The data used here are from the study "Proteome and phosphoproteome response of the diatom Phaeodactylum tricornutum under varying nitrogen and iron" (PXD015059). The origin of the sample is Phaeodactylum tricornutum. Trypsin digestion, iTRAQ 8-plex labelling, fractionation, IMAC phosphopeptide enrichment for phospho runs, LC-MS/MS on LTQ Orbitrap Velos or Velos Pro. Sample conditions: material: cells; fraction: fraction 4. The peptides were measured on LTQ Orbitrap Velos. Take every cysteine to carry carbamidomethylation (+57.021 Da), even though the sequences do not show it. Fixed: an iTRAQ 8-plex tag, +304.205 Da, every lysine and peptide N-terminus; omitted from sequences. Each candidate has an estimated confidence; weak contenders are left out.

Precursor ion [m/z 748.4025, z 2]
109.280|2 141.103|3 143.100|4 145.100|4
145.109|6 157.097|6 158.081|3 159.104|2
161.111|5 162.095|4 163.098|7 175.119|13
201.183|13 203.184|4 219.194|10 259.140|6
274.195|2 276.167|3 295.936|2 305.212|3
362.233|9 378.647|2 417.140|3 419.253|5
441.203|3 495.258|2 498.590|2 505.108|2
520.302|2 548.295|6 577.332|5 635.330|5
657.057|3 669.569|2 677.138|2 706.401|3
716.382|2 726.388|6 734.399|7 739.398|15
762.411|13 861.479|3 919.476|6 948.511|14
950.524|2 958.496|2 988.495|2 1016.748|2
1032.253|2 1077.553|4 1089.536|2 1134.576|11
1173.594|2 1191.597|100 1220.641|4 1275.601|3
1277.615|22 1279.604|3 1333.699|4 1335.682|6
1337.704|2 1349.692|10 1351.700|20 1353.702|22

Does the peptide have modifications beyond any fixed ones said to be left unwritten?
No, none.

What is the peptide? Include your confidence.
1) GGESVGQSTLTR (prob. 0.99)

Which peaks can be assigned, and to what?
{"739.398": "precursor-H2O++", "948.511": "y9", "762.411": "y7", "175.119": "y1", "1134.576": "y11", "362.233": "b1", "734.399": "b5", "548.295": "b3", "259.140": "y2-NH3", "919.476": "b7", "577.332": "y5", "419.253": "b2", "635.330": "b4", "1077.553": "y10", "1220.641": "b10", "276.167": "y2", "861.479": "y8", "706.401": "a5", "305.212": "cleaved tag", "988.495": "b8-H2O", "716.382": "b5-H2O", "520.302": "a3"}